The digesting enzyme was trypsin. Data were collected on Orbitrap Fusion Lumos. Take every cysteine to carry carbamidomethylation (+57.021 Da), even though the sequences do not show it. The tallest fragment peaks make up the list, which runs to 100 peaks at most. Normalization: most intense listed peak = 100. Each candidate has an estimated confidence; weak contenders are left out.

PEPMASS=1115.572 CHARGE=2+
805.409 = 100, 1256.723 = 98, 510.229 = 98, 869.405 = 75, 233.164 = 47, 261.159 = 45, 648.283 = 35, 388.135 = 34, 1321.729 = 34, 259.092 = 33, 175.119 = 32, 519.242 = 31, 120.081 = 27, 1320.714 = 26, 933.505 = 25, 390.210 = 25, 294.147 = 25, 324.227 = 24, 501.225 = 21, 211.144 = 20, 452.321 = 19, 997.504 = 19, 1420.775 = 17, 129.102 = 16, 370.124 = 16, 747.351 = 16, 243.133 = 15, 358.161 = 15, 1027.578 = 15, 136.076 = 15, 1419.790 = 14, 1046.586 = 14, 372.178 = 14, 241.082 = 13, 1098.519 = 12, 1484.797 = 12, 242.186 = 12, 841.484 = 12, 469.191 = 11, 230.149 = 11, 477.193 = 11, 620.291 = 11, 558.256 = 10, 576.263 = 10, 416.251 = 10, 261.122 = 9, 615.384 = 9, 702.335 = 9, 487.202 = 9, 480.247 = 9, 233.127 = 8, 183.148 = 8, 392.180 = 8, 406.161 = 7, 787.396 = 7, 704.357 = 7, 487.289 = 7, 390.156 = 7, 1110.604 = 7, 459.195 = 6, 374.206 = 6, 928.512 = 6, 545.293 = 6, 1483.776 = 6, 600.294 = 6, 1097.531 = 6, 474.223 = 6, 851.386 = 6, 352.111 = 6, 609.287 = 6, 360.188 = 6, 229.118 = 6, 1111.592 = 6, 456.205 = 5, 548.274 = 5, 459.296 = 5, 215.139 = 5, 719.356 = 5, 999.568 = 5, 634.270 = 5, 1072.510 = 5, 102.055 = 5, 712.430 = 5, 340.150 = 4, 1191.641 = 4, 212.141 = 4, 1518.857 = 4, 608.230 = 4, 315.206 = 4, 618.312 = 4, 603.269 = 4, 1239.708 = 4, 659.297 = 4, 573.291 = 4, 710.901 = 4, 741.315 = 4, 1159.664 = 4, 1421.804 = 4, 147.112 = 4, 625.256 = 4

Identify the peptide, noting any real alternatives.
FLEEEVYPLLKPYESVM(ox)K
Chance of being right: 99%
Alternative assignments: none found

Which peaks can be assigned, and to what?
102.055 = immonium E, 120.081 = immonium F, 129.102 = y1-H2O, 136.076 = immonium Y, 147.112 = y1, 230.149 = y2-CH4SO, 233.164 = a2, 261.159 = b2, 294.147 = y2, 324.227 = internal PLL, 340.150 = internal EEV-H2O, 358.161 = internal EEV, 360.188 = internal VYP, 370.124 = internal EEE-H2O, 372.178 = internal LEE, 374.206 = internal YPL, 388.135 = internal EEE, 392.180 = internal EVY, 416.251 = y4-CH4SO, 452.321 = internal PLLK, 477.193 = internal PYES, 480.247 = y4, 487.202 = internal EEEV, 487.289 = internal YPLL, 501.225 = b4-H2O, 519.242 = b4, 545.293 = y5-CH4SO, 576.263 = internal PYESV, 609.287 = y5, 620.291 = a5, 648.283 = b5, 719.356 = a6, 747.351 = b6, 805.409 = y7-CH4SO, 851.386 = y7-H2O, 869.405 = y7, 933.505 = y8-CH4SO, 997.504 = y8, 1046.586 = y9-CH4SO, 1159.664 = y10-CH4SO, 1256.723 = y11-CH4SO, 1320.714 = y11, 1321.729 = y11 M+1, 1419.790 = y12-CH4SO, 1483.776 = y12, 1518.857 = y13-CH4SO

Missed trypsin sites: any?
No.

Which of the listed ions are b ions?
b2, b4, b5 and b6.

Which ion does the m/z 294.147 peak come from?
m/z 294.147 is due to y2, that is, the last 2 residues (MK), charge 1+.

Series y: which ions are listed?
y1, y2, y4, y5, y7, y8, y11 and y12.